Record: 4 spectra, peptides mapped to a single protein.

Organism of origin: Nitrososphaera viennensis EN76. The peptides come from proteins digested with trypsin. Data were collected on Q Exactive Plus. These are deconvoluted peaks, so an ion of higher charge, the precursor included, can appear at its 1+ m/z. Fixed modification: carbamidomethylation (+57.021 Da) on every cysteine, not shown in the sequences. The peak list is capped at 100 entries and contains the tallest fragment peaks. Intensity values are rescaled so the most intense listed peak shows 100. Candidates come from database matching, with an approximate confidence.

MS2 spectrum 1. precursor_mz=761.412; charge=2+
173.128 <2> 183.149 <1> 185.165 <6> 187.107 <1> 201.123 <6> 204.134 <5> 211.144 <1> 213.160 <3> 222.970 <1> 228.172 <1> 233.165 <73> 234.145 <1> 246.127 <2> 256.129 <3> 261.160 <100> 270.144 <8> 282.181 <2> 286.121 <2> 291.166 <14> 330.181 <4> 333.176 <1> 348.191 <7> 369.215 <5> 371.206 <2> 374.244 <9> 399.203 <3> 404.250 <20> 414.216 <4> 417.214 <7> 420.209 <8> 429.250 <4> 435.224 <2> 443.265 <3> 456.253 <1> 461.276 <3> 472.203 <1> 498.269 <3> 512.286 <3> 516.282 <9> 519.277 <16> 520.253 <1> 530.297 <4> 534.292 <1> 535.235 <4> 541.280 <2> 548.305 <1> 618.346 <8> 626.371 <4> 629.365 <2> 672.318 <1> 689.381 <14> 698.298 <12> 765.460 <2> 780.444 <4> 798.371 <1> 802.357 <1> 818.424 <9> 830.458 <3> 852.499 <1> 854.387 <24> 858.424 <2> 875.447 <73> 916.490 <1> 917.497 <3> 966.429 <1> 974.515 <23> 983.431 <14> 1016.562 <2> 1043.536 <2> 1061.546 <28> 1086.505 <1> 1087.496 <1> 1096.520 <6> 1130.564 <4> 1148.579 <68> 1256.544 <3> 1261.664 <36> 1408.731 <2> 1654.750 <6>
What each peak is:
| m/z | ion |
|---|---|
| 173.128 | int IS-CO |
| 187.107 | int SV |
| 201.123 | int IS |
| 233.165 | a2 |
| 234.145 | y2 |
| 261.160 | b2 |
| 291.166 | y3 |
| 330.181 | int FIS-H2O |
| 348.191 | int FIS |
| 374.244 | b3 |
| 404.250 | y4 |
| 435.224 | int FISS |
| 443.265 | b4-H2O |
| 461.276 | b4 |
| 519.277 | y5 |
| 530.297 | b5-H2O |
| 548.305 | b5 |
| 618.346 | y6 |
| 629.365 | b6-H2O |
| 689.381 | y7 |
| 818.424 | y8 |
| 858.424 | y9-NH3 |
| 875.447 | y9 |
| 974.515 | y10 |
| 1043.536 | y11-H2O |
| 1061.546 | y11 |
| 1130.564 | y12-H2O |
| 1148.579 | y12 |
| 1261.664 | y13 |
| 1408.731 | y14 |
Proposed peptides:
1. IFISSVGEAVDIGSK: 99%

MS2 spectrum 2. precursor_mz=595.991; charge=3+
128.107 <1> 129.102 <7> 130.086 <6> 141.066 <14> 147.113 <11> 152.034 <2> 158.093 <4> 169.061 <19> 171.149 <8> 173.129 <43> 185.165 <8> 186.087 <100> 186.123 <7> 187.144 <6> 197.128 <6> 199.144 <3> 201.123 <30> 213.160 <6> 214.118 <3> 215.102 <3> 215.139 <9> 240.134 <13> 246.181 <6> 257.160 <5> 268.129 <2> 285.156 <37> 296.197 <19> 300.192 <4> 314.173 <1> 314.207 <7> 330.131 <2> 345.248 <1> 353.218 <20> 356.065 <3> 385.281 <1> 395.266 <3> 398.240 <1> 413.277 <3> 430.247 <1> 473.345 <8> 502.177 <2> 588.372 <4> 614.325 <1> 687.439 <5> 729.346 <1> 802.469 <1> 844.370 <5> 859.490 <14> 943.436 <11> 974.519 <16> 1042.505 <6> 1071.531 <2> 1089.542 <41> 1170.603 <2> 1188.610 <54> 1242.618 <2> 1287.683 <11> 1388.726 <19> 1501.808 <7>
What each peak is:
| m/z | ion |
|---|---|
| 129.102 | y1-H2O |
| 130.086 | y1-NH3 |
| 147.113 | y1 |
| 158.093 | a2 |
| 169.061 | b2-NH3 |
| 171.149 | int VV-CO |
| 173.129 | y3(2+) |
| 185.165 | int VI-CO |
| 186.087 | b2 |
| 186.123 | int NV-CO |
| 187.144 | int IT-CO |
| 197.128 | int IT-H2O |
| 199.144 | int VV |
| 201.123 | int TV |
| 213.160 | int VI |
| 214.118 | int NV |
| 215.102 | int VD |
| 215.139 | int IT |
| 246.181 | y2 |
| 257.160 | a3 |
| 268.129 | b3-NH3 |
| 285.156 | b3 |
| 296.197 | int VIT-H2O |
| 300.192 | int TVV |
| 314.173 | int VVD |
| 314.207 | int VIT |
| 330.131 | int VDD |
| 345.248 | y3 |
| 398.240 | b4 |
| 413.277 | int VITV |
| 430.247 | y8(2+) |
| 473.345 | y4 |
| 588.372 | y5 |
| 687.439 | y6 |
| 802.469 | y7 |
| 859.490 | y8 |
| 974.519 | y9 |
| 1071.531 | y10-H2O |
| 1089.542 | y10 |
| 1170.603 | y11-H2O |
| 1188.610 | y11 |
| 1287.683 | y12 |
| 1388.726 | y13 |
| 1501.808 | y14 |
Proposed peptides:
1. ANVITVVDDGDVDKVVK: 99%

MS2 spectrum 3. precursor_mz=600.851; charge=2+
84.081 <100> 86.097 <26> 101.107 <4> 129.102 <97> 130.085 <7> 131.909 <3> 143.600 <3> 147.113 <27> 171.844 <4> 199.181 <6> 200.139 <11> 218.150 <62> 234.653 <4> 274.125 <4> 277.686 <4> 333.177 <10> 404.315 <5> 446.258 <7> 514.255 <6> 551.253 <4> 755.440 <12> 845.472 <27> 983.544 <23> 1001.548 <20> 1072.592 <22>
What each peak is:
| m/z | ion |
|---|---|
| 84.081 | Imm-K-NH3 |
| 86.097 | Imm-L/I |
| 101.107 | a1 |
| 129.102 | y1-H2O |
| 130.085 | y1-NH3 |
| 147.113 | y1 |
| 200.139 | b2 |
| 218.150 | y2 |
| 333.177 | y3 |
| 446.258 | y4 |
| 755.440 | b9 |
| 845.472 | y9 |
| 983.544 | b11 |
| 1072.592 | y12 |
Proposed peptides:
1. KAGVGGATILDAK: 99%

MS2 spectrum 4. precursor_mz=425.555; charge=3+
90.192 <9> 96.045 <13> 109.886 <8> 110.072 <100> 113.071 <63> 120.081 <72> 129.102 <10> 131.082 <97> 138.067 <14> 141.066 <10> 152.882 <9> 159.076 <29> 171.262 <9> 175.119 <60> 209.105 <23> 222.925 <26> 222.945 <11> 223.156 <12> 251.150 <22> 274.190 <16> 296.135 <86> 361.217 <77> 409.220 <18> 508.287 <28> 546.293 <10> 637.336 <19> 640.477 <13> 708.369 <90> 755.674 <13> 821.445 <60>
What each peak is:
| m/z | ion |
|---|---|
| 110.072 | Imm-H |
| 120.081 | Imm-F |
| 131.082 | a2 |
| 141.066 | b2-H2O |
| 159.076 | b2 |
| 175.119 | y1 |
| 209.105 | int AH |
| 223.156 | int HL-CO |
| 251.150 | int HL |
| 274.190 | y2 |
| 296.135 | int SAH |
| 361.217 | y3 |
| 409.220 | int SAHL |
| 508.287 | y4 |
| 637.336 | y5 |
| 708.369 | y6 |
| 821.445 | y7 |
Proposed peptides:
1. GTSAHLAEFSVR: 99%

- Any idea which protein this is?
  Nitrogen regulatory protein P-II (NVIE_013340, A0A060HPU0).

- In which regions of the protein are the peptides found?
  KAGVGGATILDAK (22-34), GTSAHLAEFSVR (49-60), ANVITVVDDGDVDKVVK (61-77), IFISSVGEAVDIGSK (93-107).

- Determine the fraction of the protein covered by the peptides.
  57 of 115 amino acid residues (50%).